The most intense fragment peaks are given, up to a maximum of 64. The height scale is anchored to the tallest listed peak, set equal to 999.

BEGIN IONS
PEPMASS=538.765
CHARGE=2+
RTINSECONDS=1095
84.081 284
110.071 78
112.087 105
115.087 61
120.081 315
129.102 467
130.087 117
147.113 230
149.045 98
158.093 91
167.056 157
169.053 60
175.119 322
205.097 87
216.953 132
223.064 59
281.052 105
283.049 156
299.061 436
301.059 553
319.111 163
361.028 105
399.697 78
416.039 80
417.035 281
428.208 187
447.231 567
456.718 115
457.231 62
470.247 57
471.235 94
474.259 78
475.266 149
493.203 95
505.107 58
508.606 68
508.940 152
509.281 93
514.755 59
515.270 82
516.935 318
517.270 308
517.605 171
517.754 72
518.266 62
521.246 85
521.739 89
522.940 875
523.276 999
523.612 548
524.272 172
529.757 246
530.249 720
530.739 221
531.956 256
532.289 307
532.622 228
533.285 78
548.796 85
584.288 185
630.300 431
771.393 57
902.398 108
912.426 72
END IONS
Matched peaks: y1 (175.12), y4 (447.23), b2 (205.10), b5 (515.27), b6 (630.30), y1-NH3 (158.09), y7-NH3 2+ (399.70), y8-NH3 2+ (428.21), y9-NH3 (912.43), y9-NH3 2+ (456.72), precursor-H2O 2+ (529.76), precursor-NH3 2+ (530.25), R-NH3 immonium (112.09), F immonium (120.08)
Candidate sequences:
1. FGGPRDQGSR	0.90
Modifications: none | Backbone bonds with an ion: 4 of 9 | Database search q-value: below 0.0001 | Neutral mass: 1075.515 Da | Order taken from the database: F1-G2, G3-R5, Q7-S9

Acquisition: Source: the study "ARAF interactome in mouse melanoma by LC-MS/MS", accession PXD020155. organism=Mus musculus. Sample conditions: strain: NRAS-mutated mouse melanoma cells; material: cultured melanoma cells; medium: HAM F-12 with 10% fetal bovine serum; extract: anti-ARAF immunoprecipitation, on-bead tryptic digest. Digested with trypsin. Fragmentation was carried out by HCD, with Q Exactive HF-X as the instrument.